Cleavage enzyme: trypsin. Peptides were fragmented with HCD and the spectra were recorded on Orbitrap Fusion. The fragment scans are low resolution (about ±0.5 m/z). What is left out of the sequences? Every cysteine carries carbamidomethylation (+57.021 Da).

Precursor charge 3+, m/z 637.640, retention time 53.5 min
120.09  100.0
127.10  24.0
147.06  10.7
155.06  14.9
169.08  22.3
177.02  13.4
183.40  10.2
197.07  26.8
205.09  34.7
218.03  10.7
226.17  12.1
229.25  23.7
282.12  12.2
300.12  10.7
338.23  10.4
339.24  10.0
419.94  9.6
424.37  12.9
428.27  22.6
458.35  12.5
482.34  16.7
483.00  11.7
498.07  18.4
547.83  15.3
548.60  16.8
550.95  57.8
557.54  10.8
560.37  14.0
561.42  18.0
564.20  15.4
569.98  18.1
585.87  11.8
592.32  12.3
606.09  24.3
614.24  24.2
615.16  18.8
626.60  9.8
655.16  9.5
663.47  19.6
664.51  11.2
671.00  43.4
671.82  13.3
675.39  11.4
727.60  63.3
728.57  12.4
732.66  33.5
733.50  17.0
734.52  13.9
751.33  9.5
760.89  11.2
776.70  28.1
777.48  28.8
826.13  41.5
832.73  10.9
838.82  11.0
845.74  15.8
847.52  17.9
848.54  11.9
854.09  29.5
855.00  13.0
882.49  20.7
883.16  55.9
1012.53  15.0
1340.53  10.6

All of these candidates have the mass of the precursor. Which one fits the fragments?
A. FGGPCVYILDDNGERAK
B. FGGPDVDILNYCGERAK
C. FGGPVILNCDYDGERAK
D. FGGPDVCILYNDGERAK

C: FGGPVILNCDYDGERAK. Count of matched b and y ions: 9 for A, 9 for B, 19 for C and 12 for D.

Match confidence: 0.99
Assigned peaks: {"y1": 147.06, "y2": 218.03, "y5": 560.37, "y6": 675.39, "y6²⁺": 338.23, "y7²⁺": 419.94, "y9²⁺": 557.54, "y10²⁺": 614.24, "y11": 1340.53, "y11²⁺": 671.00, "y12²⁺": 727.60, "y14³⁺": 550.95, "y15²⁺": 854.09, "y16²⁺": 882.49, "b2": 205.09, "b5": 458.35, "b15²⁺": 847.52, "b16²⁺": 883.16, "a2": 177.02, "immonium F": 120.09}